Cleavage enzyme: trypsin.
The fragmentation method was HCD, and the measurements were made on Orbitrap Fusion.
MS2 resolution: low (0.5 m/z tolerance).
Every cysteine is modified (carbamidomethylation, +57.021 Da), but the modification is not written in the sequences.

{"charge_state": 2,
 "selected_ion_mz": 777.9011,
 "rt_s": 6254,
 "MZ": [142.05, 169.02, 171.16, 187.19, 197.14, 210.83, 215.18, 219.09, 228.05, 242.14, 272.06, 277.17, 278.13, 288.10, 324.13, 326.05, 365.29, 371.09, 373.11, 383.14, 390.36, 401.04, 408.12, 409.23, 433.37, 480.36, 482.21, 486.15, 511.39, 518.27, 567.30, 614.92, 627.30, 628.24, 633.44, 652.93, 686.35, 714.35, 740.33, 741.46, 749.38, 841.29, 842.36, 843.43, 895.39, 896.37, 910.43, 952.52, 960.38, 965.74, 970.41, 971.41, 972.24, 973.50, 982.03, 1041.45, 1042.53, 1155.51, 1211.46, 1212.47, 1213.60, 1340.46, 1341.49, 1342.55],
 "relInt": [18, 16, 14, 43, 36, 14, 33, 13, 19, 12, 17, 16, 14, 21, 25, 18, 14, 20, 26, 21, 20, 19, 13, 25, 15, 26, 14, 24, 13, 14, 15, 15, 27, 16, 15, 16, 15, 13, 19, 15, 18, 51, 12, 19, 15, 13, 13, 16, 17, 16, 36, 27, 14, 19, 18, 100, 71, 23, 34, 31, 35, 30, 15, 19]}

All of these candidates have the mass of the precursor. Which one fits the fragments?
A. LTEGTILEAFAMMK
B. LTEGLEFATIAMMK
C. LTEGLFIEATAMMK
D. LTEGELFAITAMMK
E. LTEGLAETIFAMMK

Candidate E: LTEGLAETIFAMMK. How many b and y ions match? 9 for A, 9 for B, 8 for C, 8 for D and 14 for E.

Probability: 0.99
Assignments: y9 (1041.45) | y9 isotope (1042.53) | y7 (841.29) | a2 (187.19) | y8 (970.41) | b2-H2O (197.14) | y11 (1211.46) | b2 (215.18) | y11 isotope (1212.47) | y12 (1340.46) | y8 isotope (971.41) | y5 (627.30) | y4 (480.36) | a4 (373.11) | y3 (409.23) | a5 or y8^2+ (486.15) | b4-H2O (383.14) | y6 (740.33) | b4 (401.04) | b3-H2O (326.05) | y12 isotope (1341.49) | b6-H2O (567.30) | b9-H2O (910.43) | b7 (714.35) | y7 isotope (842.36)